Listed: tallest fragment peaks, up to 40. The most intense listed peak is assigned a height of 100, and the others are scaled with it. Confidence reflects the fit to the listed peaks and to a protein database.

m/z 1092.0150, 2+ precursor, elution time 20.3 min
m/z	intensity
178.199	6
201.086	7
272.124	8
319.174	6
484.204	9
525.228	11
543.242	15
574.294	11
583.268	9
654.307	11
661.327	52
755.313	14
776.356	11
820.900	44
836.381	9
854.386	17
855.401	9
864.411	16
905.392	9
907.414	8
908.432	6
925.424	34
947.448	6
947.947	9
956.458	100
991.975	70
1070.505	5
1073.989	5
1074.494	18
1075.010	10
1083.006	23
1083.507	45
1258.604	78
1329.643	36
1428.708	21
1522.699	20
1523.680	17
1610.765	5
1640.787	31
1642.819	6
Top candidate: AEAPSSPDVAPAGKEDSPSASGR
How sure: 99%
Not ruled out: none
Elemental formula: C89H143N27O37
Share of listed intensity explained: 89%
Precursor neutral mass: 2182.015 Da
Fragment assignments: 201.09 b2+, 272.12 b3+, 319.17 y3+, 484.20 int(PSSPD), 525.23 b6-H2O+, 543.24 b6+, 574.29 y6+, 583.27 int(PSSPDV), 661.33 y7+, 755.31 b8+, 776.36 y8+, 820.90 y17++, 836.38 b9-H2O+, 854.39 b9+, 855.40 y18-H2O++, 864.41 y18++, 905.39 y9+, 907.41 b10-H2O+, 925.42 b10+, 947.45 y20-H2O++, 947.95 y20-NH3++, 956.46 y20++, 991.98 y21++, 1083.01 prec-H2O++, 1083.51 prec-NH3++, 1258.60 y13+, 1329.64 y14+, 1428.71 y15+, 1522.70 b16+, 1640.79 y17+

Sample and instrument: Conditions of this sample: run type: standard. Fragmentation type: HCD. Source: synthetic peptides.